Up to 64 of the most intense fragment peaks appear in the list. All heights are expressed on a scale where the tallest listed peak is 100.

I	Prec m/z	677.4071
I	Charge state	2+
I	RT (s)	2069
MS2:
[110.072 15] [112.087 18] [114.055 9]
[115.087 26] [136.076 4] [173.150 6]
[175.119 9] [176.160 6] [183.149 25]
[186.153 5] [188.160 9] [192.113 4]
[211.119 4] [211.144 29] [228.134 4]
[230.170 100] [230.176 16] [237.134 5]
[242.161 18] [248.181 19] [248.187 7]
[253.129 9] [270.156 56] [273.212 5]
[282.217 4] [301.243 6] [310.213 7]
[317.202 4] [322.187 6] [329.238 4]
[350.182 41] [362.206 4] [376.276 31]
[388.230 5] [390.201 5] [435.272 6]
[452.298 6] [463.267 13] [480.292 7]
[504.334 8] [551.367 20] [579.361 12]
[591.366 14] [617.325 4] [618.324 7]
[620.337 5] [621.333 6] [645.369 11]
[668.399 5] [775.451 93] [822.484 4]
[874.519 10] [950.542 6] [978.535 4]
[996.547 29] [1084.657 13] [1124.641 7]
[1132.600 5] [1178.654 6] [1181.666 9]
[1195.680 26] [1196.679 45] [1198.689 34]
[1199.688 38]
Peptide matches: {"(+42.01)-ARPLVPSSQK(+229.16)": "99%"}
Calculated mass: 1352.7979 Da
Precursor mass error: +1.3 ppm
Share of listed intensity explained: 52%
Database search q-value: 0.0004
Species: Homo sapiens
Measured neutral mass: 1352.800 Da
Residues whose order the peaks leave open: P3-L4, P6-S7
Peaks accounted for:
* 376.276 = y1
* 504.334 = y2
* 591.366 = y3
* 775.451 = y5
* 388.230 = y5^2
* 874.519 = y6
* 1084.657 = y8
* 114.055 = b1
* 270.156 = b2
* 480.292 = b4
* 579.361 = b5
* 978.535 = b9
* 253.129 = b2-NH3
* 350.182 = b3-NH3
* 463.267 = b4-NH3
* 242.161 = a2
* 452.298 = a4
* 551.367 = a5
* 950.542 = a9
* 668.399 = prec-H2O^2
* 310.213 = internal-PLV
* 112.087 = imm. R-NH3
* 230.170 = tag ion

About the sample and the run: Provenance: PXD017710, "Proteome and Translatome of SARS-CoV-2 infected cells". The material is from Homo sapiens. The sample: run type: fraction series; material: cells; fraction: 5. The peptides result from digestion with trypsin. The peptide ions were fragmented by HCD; the mass spectrometer was Q Exactive HF.